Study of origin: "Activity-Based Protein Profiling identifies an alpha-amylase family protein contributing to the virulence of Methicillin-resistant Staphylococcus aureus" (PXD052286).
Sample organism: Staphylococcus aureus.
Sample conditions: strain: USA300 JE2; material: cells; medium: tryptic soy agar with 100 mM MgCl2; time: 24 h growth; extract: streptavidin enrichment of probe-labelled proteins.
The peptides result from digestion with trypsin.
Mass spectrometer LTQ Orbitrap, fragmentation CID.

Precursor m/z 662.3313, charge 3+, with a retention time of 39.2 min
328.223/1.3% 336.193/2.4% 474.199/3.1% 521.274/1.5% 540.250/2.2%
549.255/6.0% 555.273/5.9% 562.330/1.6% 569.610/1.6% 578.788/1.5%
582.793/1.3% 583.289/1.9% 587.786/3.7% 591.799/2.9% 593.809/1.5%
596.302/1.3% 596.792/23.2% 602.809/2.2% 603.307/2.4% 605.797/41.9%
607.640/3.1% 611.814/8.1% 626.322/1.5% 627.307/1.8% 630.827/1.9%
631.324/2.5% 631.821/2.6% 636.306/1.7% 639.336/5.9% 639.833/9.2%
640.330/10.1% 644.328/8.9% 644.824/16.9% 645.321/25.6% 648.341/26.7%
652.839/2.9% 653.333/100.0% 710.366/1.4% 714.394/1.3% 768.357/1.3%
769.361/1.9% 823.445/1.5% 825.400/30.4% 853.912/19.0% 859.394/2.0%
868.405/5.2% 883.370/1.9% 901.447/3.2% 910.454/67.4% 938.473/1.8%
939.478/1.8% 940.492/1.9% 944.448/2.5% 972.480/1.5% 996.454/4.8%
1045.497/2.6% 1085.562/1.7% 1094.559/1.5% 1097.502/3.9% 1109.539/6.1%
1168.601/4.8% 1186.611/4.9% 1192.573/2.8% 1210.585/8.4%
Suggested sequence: KPAALNMDVTDDGHAIGLF
Match confidence: good, 90%
Modifications: none
Chemical formula: C87H137N23O28S
Cleavages seen: 7 of 18
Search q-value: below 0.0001
From protein: Formate--tetrahydrofolate ligase (fhs, Q99TD2)
Residues: 537-555
Ion assignments: 336.193 = y3, 474.199 = internal LNMD, 521.274 = b10(2+), 578.788 = b11(2+), 636.306 = b12(2+), 714.394 = y7, 825.400 = b16(2+), 853.912 = b17(2+), 901.447 = b18-H2O(2+), 910.454 = b18(2+), 940.492 = b9, 944.448 = y9, 1045.497 = y10